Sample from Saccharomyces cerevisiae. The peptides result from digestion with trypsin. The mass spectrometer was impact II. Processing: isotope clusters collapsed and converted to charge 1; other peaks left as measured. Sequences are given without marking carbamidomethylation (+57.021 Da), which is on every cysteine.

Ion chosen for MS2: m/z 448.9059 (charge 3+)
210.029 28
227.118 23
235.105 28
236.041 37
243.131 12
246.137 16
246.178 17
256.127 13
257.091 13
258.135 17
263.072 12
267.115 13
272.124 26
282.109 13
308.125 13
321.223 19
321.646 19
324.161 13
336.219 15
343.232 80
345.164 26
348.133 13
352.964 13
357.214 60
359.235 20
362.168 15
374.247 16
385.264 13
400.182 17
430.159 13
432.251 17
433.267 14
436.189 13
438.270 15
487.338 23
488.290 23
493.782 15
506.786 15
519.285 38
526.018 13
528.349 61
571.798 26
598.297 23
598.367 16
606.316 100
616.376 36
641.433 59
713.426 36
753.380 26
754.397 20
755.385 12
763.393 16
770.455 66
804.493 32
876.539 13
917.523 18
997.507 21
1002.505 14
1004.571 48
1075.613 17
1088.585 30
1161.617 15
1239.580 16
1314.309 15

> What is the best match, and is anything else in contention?
NAAGNFGPELARK
Assignment confidence: very strong
Lower-ranked matches: -

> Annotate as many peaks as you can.
357.214	y6++
374.247	y3
487.338	y4
571.798	y11-NH3++
598.367	y5-H2O
616.376	y5
713.426	y6
770.455	y7
917.523	y8
1088.585	y10

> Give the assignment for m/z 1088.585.
Ion y10 is the peak at m/z 1088.585: the last 10 residues (GNFGPELARK), charge 1+.

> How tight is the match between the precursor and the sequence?
m/z calculated: 448.9055. Resulting error: +0.9 ppm.

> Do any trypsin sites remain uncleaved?
1 missed, following R12.